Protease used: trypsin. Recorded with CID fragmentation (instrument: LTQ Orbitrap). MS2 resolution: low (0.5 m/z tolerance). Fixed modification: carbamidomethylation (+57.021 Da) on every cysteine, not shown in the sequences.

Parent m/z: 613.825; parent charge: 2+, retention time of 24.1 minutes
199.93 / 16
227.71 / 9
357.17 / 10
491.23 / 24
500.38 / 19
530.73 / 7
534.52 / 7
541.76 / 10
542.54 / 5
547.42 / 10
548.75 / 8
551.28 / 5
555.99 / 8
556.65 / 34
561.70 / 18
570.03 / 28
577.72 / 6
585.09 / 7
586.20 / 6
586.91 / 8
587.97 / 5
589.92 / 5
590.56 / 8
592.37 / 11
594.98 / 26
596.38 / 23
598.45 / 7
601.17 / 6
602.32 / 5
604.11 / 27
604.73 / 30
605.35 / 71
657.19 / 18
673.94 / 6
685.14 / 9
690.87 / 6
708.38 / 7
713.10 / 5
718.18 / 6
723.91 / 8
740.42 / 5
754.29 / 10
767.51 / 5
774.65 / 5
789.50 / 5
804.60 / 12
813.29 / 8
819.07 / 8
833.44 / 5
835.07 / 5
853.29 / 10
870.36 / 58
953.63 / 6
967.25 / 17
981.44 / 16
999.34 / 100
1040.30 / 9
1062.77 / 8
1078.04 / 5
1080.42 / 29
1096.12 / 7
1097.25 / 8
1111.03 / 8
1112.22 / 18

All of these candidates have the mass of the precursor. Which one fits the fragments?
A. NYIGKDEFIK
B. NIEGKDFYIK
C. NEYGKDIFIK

NIEGKDFYIK, labeled B.

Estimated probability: 99%
Labelled peaks:
y4 570.03
y5 685.14
y6 813.29
y7 870.36
y8 999.34
y8^2+ 500.38
y9^2+ 556.65
b3 357.17
b6 657.19
b8 967.25
b9 1080.42
y7-NH3 853.29
y8-H2O 981.44
a2 199.93
parent-H2O^2+ 604.73